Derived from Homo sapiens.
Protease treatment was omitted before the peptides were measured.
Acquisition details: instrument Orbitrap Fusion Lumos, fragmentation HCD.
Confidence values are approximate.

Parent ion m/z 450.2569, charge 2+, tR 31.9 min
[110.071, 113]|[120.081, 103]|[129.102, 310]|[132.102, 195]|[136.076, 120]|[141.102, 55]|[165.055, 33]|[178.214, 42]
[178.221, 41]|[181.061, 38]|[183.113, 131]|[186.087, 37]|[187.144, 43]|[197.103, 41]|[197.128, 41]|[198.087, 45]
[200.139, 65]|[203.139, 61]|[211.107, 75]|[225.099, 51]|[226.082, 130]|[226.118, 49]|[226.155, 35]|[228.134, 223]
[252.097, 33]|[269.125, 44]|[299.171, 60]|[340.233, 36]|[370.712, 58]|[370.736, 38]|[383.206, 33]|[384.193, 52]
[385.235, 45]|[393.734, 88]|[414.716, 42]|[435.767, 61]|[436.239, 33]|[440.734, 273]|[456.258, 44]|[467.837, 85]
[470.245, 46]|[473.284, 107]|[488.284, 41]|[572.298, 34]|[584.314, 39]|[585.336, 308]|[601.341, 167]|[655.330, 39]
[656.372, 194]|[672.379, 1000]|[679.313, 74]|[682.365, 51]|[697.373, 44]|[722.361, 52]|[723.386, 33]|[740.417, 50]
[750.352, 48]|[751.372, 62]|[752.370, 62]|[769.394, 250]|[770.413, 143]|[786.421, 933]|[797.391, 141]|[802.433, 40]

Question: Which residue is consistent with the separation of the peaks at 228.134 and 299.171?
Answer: A gap of 71.037 fits alanine (A), residue mass 71.037.

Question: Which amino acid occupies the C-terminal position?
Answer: Leucine or isoleucine (L/I)

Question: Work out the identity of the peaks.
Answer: {"y1+ +L": 132.102, "y2+ +A": 203.139, "y4+ +RN": 473.284, "y5+ +Q": 601.341, "y6+ +A": 672.379, "y7+ +N": 786.421, "b2+ +IN": 228.134, "b3+ +A": 299.171, "b6+ +QRN": 697.373, "y4-NH3+": 456.258, "y5-NH3+": 584.314, "y7-NH3+": 769.394, "b2-NH3+": 211.107, "a2+": 200.139, "int NA": 186.087, "int NAQR": 470.245}

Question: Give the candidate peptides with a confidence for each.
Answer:
#1 INAQRNAL (confident, 98%)
Likely interfering peptide: QNAPREAL (2+, m/z 449.74): y4+ 488.284, y5+ 585.336, y6+ 656.372, y7+ 770.413